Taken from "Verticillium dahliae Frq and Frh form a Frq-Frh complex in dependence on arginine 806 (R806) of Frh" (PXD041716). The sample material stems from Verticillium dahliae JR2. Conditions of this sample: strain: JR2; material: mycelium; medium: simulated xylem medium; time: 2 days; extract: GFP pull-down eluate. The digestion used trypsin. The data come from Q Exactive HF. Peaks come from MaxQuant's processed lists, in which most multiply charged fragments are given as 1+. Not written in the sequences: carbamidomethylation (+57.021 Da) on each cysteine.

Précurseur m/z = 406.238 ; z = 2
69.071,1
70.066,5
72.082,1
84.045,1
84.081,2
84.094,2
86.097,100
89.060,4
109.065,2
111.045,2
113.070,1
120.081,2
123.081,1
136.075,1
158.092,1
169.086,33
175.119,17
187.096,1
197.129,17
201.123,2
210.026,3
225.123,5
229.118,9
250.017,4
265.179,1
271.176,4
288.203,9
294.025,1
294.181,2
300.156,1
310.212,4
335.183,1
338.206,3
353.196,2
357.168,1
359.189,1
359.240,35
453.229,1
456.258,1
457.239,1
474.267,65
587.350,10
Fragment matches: 86.097 = imm L/I | 474.267 = y4 | 359.240 = y3 | 175.119 = y1 | 197.129 = a2 | 587.350 = y5 | 288.203 = y2 | 229.118 = int ID | 225.123 = b2 | 310.212 = a3 | 271.176 = y2-NH3 | 338.206 = b3 | 201.123 = int ID-CO | 294.181 = y5++ | 84.045 = a1 | 457.239 = y4-NH3 | 300.156 = int IDA | 158.092 = y1-NH3 | 456.258 = y4-H2O
Best hit: (pyro)-QLIDALR, very strong
Modifications: cyclisation to pyroglutamate on the N-terminus; Explained intensity: 80%; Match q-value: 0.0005; Precursor neutral mass: 810.461 Da; Residues whose order the peaks leave open: Q1-L2